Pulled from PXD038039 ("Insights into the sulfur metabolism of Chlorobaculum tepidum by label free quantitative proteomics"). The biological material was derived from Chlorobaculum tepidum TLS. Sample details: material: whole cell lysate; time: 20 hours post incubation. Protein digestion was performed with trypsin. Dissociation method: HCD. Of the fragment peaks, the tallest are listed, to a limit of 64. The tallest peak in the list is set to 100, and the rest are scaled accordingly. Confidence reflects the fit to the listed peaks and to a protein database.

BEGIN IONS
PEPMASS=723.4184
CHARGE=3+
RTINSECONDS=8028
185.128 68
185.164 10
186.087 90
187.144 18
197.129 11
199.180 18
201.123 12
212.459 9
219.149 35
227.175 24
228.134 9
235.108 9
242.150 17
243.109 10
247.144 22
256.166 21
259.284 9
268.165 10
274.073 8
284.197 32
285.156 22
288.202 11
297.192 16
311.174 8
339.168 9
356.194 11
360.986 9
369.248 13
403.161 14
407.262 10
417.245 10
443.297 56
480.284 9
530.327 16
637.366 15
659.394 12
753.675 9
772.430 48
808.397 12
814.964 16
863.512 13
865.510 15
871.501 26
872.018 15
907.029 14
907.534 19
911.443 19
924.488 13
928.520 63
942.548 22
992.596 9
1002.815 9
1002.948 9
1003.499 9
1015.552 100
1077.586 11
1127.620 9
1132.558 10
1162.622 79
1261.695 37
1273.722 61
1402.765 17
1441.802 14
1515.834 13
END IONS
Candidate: unknown
Precursor neutral mass: 2167.233 Da